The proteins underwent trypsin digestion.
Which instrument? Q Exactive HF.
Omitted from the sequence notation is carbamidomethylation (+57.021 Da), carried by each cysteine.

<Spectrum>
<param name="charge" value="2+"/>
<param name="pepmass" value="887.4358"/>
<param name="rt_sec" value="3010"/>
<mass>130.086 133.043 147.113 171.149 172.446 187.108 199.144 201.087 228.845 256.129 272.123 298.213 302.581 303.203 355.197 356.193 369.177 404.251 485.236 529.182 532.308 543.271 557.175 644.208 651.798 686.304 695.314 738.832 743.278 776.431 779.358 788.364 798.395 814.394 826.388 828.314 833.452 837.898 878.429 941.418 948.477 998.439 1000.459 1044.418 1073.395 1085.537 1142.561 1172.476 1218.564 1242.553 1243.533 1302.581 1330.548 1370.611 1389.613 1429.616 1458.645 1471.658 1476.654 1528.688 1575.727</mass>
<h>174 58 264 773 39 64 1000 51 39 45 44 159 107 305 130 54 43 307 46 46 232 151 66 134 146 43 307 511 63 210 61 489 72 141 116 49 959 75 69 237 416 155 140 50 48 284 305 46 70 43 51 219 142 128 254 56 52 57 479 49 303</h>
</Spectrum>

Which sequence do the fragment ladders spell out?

The precursor has m/z 887.4358 and charge 2+, which gives a neutral mass of 1772.857 Da.

Beginning at water plus a proton (19.018), read the y ions from the C-terminus:
y1 147.113: +128.095 = K
y 303.203: +156.090 = possibly R, or G + V (order not shown)
y 404.251: +101.048 = T
y 532.308: +128.057 = possibly Q, or A + G (order not shown)
y 776.431: +244.123 = possibly F + P, or L/I + M (order not shown)
y 833.452: +57.021 = G
y 948.477: +115.025 = D
y 1085.537: +137.060 = H
y 1142.561: +57.024 = G
y 1302.581: +160.020 = C(+57.02)
y 1389.613: +87.032 = S
y 1476.654: +87.041 = S
y 1575.727: +99.073 = V
The last y ion falls 198.14 short of MH+, which corresponds to a mass that would fit V + V

We read the b series from the N-terminus, starting from a proton (1.007):
b2 199.144: +198.137 = a mass that would fit V + V
b3 298.213: +99.069 = V
b 826.388: +528.175 = residues not identified by this step
b 941.418: +115.030 = D
b 998.439: +57.021 = G
b 1242.553: +244.114 = possibly F + P, or L/I + M (order not shown)
b 1370.611: +128.058 = possibly Q, or A + G (order not shown)
b 1471.658: +101.047 = T
b 1528.688: +57.030 = G
MH+ - H2O - last b ion: 227.17 = possibly K + V (order not shown)

Given the precursor mass, the b ion at 1528.688 and the y ion at 147.113 break bonds that are 99.07 apart: V

Combined: {198.137}VSSCGHDG{244.114}{128.058}TGVK. These steps give only the mass of each gap.

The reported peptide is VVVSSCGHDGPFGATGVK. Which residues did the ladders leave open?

198.137 Da is VV, whose residues add up to 198.137.
244.114 Da is PF, whose residues add up to 244.121.
128.058 Da is GA, whose residues add up to 128.059.
Peptide mass: 1772.852 Da (calculated).

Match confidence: confident, 99%
Annotated peaks: 130.086 y(1)-NH3 | 133.043 imm. C(cam) | 147.113 y(1) | 171.149 a(2) | 187.108 internal VS | 199.144 b(2) | 298.213 b(3) | 303.203 y(3) | 404.251 y(4) | 532.308 y(6) | 543.271 y(11)^2+ | 651.798 y(13)^2+ | 686.304 y(14)-H2O^2+ | 695.314 y(14)^2+ | 738.832 y(15)^2+ | 776.431 y(8) | 779.358 y(16)-H2O^2+ | 788.364 y(16)^2+ | 798.395 a(8) | 826.388 b(8) | 833.452 y(9) | 837.898 y(17)^2+ | 878.429 parent-H2O^2+ | 941.418 b(9) | 948.477 y(10) | 998.439 b(10) | 1085.537 y(11) | 1142.561 y(12) | 1242.553 b(12) | 1302.581 y(13) | 1370.611 b(14) | 1389.613 y(14) | 1458.645 y(15)-H2O | 1471.658 b(15) | 1476.654 y(15) | 1528.688 b(16) | 1575.727 y(16)